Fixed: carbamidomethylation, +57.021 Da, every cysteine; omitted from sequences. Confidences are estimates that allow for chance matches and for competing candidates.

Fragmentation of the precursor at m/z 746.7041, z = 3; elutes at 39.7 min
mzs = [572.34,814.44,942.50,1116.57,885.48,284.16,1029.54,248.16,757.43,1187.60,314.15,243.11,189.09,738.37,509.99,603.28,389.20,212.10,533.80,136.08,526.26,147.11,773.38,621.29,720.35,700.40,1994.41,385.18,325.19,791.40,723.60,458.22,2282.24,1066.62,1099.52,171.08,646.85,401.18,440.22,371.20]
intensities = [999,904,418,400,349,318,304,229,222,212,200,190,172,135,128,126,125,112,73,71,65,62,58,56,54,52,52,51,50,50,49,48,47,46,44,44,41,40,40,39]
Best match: STLSSYVANQASSGAGGQPNITK
ID confidence: firm, 99%
Next best: nothing close
Modified residues: none | Mass error: -0.9 ppm | Source protein: TOX high mobility group box family member 4 (TOX4, O94842) | Precursor neutral mass: 2237.090 Da | Residues whose order the peaks leave open: S1-T2, L3-S4, S5-V7, A8-Q10, P19-I21
Assigned peaks: Imm-Y at 136.08; y1 at 147.11; b2-H2O at 171.08; b2 at 189.09; internal PN at 212.10; internal NQ at 243.11; y2 at 248.16; b3-H2O at 284.16; internal ANQ at 314.15; internal PNI at 325.19; b4-H2O at 371.20; internal ANQA at 385.18; b4 at 389.20; internal NQAS at 401.18; b5-H2O at 458.22; y5 at 572.34; b6-H2O at 621.29; y6 at 700.40; b7-H2O at 720.35; b7 at 738.37; b8-H2O at 791.40; y8 at 814.44; y9 at 885.48; y10 at 942.50; y11 at 1029.54; y12 at 1116.57; y13 at 1187.60

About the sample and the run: The sample analysed here came from Homo sapiens. Precursor fragmentation: HCD.